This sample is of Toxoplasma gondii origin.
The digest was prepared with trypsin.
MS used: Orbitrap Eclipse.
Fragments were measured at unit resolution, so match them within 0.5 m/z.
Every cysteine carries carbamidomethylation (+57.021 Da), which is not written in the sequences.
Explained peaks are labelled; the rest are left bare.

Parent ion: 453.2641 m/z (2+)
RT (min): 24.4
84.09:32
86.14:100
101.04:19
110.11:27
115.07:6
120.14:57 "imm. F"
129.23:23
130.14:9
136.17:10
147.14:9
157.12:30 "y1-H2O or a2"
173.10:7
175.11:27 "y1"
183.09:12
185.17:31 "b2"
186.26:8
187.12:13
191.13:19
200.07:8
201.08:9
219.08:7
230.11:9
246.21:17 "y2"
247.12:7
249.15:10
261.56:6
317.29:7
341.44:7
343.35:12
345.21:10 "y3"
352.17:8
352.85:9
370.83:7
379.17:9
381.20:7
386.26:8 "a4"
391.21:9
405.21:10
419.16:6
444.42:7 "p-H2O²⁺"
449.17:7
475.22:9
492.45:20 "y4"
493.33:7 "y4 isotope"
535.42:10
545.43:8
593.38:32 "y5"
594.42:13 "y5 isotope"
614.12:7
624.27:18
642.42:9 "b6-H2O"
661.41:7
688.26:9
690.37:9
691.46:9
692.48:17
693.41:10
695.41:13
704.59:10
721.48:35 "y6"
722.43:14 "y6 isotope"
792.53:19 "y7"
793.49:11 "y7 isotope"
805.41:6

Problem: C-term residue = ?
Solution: Residue: arginine (R).

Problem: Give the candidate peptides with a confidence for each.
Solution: {"LAQTFVAR": 0.99}

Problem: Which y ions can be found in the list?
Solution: y1, y2, y3, y4, y5, y6 and y7.

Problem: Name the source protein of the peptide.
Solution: DNA topoisomerase (ATP-hydrolyzing) (TGME49_221330, S8GTS7), residues 360 to 367.

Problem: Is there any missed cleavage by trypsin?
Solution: No.